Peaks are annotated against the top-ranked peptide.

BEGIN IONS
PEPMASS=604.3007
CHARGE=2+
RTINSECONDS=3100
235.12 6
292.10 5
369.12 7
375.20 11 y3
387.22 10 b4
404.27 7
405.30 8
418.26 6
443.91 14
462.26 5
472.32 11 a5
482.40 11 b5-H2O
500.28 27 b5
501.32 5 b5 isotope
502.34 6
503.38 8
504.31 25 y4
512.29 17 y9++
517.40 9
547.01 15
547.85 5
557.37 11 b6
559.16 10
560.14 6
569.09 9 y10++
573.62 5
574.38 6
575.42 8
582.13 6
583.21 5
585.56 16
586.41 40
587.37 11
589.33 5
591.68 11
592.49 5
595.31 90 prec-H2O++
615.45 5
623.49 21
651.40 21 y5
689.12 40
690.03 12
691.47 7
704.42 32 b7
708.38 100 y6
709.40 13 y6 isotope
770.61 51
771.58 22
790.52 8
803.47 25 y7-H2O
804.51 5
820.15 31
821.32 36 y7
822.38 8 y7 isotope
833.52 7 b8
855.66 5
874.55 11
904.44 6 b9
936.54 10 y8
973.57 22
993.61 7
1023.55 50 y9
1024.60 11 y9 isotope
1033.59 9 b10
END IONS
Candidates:
1) ALSDLGFEAER (prob. 99%)
Modified residues: none
Precursor mass error: -1.0 ppm
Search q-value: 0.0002
From protein: Phosphoribosylformylglycinamidine synthase subunit PurQ (purQ, A0A558G9B9)
Protein positions: 19-29
Species: Haloferax volcanii
Stretches of unproven order: none

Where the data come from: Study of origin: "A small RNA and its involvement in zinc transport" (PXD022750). Source organism: Haloferax volcanii. Conditions of this sample: strain: H66; genotype: wild type; material: cells; extract: cytosolic fraction; medium: Hv-Ca medium with uracil; time: exponential phase (OD650 0.6-0.74). Protease for the digest: trypsin. Instrument used: LTQ Orbitrap Velos. Fragmentation used: CID. Fragment m/z values are accurate only to about 0.5.